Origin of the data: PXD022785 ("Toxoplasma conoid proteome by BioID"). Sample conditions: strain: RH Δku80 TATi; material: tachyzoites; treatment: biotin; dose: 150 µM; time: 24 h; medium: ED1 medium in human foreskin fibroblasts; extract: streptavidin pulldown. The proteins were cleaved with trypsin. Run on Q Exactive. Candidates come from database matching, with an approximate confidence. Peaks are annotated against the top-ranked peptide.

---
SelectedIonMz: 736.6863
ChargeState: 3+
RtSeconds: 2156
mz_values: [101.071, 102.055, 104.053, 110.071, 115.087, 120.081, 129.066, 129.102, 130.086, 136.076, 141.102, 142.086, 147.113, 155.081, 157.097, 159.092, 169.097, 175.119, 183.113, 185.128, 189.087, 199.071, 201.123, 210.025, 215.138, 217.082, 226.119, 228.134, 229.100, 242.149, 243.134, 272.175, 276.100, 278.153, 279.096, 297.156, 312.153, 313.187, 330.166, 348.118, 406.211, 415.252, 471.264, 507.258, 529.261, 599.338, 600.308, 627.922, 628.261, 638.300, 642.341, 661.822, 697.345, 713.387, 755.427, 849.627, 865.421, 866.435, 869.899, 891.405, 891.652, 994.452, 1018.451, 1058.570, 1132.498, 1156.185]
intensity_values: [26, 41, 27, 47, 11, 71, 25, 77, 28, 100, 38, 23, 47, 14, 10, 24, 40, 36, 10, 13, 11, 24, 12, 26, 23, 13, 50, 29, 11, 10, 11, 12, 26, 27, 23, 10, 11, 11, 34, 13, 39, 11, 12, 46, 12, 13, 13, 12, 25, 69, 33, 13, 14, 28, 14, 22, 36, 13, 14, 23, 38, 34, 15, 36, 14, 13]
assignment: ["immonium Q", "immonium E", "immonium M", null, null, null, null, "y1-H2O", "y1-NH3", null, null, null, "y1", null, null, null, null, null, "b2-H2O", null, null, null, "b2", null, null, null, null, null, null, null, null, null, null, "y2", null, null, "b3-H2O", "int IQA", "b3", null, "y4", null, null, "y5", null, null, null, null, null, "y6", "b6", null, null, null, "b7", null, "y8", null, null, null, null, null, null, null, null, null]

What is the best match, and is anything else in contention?
LSEIQAIEAGDSEQVMTGAMK
Estimated confidence: confident
Other contenders: none close

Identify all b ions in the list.
b2, b3, b6 and b7.

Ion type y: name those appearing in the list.
y1, y2, y4, y5, y6 and y8.

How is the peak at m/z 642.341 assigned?
The ion b6 accounts for m/z 642.341: the first 6 residues (LSEIQA), charge 1+.